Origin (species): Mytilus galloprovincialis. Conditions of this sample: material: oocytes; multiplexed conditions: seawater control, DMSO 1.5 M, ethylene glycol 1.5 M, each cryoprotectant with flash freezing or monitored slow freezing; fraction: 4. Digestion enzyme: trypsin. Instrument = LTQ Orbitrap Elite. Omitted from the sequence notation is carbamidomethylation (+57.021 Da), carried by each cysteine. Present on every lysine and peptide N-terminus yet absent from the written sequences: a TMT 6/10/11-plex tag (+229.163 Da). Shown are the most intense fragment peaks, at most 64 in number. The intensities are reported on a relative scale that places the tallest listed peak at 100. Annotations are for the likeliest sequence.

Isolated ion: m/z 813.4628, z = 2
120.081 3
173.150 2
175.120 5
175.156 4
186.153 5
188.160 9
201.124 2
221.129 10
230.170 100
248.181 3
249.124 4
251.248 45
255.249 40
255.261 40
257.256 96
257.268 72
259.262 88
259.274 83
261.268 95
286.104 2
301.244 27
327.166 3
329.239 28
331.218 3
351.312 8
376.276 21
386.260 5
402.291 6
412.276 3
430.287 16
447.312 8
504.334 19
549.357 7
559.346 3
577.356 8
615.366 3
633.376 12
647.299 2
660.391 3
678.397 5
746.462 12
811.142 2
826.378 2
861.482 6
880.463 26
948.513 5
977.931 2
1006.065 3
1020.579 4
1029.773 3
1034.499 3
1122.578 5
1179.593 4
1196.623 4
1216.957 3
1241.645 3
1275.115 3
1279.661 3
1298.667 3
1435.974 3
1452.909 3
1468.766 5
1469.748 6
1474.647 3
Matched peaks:
- 376.276: y(1) +K
- 447.312: y(2) +A
- 504.334: y(3) +G
- 633.376: y(4) +E
- 746.462: y(5) +I
- 861.482: y(6) +D
- 948.513: y(7) +S
- 1196.623: y(9) +FT
- 329.239: b(1) +V
- 430.287: b(2) +T
- 577.356: b(3) +F
- 678.397: b(4) +T
- 880.463: b(6) +SD
- 1122.578: b(8) +IE
- 1179.593: b(9) +G
- 615.366: y(4)-H2O
- 1279.661: y(10)-H2O
- 412.276: b(2)-H2O
- 559.346: b(3)-H2O
- 660.391: b(4)-H2O
- 301.244: a(1)
- 402.291: a(2)
- 549.357: a(3)
- 120.081: imm. F
- 230.170: intact tag
Shortlist:
- VTFTSDIEGAK: confident, 99%
Modifications: only the fixed ones
Chemical formula: C67[13C]8H122N14[15N]2O23
Mass error: +2.0 ppm
Explained intensity: 33%
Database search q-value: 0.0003
Protein: Uncharacterized protein (MGAL_10B007857, A0A8B6DKJ4)
Location: 500-510
Stretches of unproven order: none